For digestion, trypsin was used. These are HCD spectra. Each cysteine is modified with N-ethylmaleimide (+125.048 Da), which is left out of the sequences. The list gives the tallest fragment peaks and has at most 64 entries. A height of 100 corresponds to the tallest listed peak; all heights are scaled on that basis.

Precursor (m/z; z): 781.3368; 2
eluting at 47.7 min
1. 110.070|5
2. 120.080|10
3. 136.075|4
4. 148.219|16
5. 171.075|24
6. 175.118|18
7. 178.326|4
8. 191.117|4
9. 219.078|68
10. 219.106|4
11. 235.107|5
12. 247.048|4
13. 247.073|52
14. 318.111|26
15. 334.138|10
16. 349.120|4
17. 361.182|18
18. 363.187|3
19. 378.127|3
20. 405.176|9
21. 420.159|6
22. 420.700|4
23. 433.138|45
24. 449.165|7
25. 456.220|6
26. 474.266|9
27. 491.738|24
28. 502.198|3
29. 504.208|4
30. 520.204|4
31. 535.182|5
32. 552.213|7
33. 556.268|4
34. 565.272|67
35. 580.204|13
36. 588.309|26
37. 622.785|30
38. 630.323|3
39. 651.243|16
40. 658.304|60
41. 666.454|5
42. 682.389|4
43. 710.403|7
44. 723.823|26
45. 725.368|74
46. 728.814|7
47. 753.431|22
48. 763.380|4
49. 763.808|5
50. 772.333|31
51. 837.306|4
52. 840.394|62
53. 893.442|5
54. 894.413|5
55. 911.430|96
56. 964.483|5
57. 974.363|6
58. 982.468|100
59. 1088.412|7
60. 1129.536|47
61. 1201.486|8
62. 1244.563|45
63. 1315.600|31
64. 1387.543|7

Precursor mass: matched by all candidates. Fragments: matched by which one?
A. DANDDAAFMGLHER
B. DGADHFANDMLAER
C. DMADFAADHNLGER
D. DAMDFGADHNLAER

DMADFAADHNLGER, choice C. Matched b and y fragment ions: 3 for A, 3 for B, 28 for C and 12 for D.

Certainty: confident, 99%
Fragment annotation:
- imm(H), 110.070
- imm(F), 120.080
- y1, 175.118
- a2, 219.078
- b2, 247.073
- b3, 318.111
- int. ADF, 334.138
- y3, 361.182
- int. ADFA, 405.176
- y7^2+, 420.700
- b4, 433.138
- y8^2+, 456.220
- y4, 474.266
- y9^2+, 491.738
- a5, 552.213
- y10-18^2+, 556.268
- y10^2+, 565.272
- b5, 580.204
- y5, 588.309
- y11^2+, 622.785
- b6, 651.243
- y12^2+, 658.304
- y13^2+, 723.823
- y6, 725.368
- precursor-18^2+, 772.333
- b8, 837.306
- y7, 840.394
- y8-17, 894.413
- y8, 911.430
- b9, 974.363
- y9, 982.468
- b10, 1088.412
- y10, 1129.536
- b11, 1201.486
- y11, 1244.563
- y12, 1315.600
- b13, 1387.543